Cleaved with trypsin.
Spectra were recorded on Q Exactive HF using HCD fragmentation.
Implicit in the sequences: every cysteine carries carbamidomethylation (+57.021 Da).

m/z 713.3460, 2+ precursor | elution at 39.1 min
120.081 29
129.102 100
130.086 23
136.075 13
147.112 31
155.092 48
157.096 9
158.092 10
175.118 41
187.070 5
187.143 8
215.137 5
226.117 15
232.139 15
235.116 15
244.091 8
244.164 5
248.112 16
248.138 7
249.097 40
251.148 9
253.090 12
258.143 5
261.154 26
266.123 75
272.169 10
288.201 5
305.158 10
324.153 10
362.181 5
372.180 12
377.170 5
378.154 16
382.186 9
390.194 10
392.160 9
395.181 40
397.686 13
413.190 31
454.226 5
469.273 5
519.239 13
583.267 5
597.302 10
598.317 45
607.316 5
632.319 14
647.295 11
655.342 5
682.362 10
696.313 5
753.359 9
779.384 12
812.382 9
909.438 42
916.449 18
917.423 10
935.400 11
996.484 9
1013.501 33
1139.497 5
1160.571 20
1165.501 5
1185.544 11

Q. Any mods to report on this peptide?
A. No modifications to list.

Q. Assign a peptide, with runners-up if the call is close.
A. HQFPHFLEENK (0.99)

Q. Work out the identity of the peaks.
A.
129.102  y1-H2O
266.123  b2
249.097  b2-NH3
395.181  b3-H2O
1013.501  y8
147.112  y1
413.190  b3
120.081  immonium F
261.154  y2
130.086  y1-NH3
1160.571  y9
916.449  y7
248.112  b2-H2O
235.116  PH internal
632.319  y5
397.686  b6²⁺
519.239  y4
779.384  y6
372.180  y3-H2O
647.295  b5
390.194  y3
324.153  b5²⁺
382.186  FPH internal
996.484  y8-NH3
244.091  EN internal
454.226  b7²⁺
583.267  b9²⁺